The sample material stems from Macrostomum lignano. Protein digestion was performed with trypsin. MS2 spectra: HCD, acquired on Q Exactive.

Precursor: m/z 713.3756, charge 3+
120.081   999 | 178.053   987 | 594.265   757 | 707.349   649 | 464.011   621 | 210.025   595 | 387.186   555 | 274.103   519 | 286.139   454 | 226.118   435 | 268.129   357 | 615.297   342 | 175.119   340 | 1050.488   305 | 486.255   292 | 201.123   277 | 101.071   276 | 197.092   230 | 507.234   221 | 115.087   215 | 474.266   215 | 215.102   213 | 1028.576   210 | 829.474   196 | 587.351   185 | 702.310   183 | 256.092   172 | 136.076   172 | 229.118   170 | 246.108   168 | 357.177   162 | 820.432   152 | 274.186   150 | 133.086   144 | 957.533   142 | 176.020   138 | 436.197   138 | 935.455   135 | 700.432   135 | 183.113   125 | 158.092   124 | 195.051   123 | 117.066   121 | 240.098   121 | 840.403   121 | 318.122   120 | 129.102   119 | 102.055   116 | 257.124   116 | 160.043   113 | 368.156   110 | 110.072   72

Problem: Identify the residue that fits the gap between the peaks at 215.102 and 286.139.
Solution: They sit 71.037 apart, and that matches alanine (A) (residue mass 71.037).

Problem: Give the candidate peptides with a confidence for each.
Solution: (ac)-ATAAQQQQQLAQELLAEVR (prob. 99%)

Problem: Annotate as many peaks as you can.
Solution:
101.071	immonium Q
102.055	immonium E
158.092	y1-NH3
175.119	y1
197.092	b2-H2O
215.102	b2
268.129	b3-H2O
274.186	y2
286.139	b3
357.177	b4
474.266	y4
587.351	y5
700.432	y6
829.474	y7
957.533	y8
1028.576	y9